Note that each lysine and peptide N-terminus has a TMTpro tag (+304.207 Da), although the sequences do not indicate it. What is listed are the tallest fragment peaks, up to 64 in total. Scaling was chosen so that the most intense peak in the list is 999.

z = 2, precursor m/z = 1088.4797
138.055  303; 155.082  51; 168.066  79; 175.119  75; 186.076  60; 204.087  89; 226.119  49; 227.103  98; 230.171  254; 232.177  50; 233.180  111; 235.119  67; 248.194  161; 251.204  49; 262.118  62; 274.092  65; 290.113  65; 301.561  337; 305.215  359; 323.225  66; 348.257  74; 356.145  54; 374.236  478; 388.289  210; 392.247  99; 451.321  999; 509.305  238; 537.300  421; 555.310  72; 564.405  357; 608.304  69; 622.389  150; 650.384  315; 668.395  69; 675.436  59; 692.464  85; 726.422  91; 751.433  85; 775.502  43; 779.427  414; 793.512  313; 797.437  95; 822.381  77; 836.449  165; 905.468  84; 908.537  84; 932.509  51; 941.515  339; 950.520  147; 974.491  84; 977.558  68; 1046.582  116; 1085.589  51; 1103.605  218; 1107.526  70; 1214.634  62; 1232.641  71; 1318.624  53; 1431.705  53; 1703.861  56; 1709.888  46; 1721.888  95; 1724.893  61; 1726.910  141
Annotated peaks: none
Potential peptides: no peptide assigned
Precursor neutral mass: 2174.945 Da

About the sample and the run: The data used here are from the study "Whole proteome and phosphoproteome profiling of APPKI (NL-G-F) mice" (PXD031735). Species sampled: Mus musculus. Sample details: material: brain. The proteins were cleaved with trypsin. Recorded with HCD fragmentation (instrument: Q Exactive HF).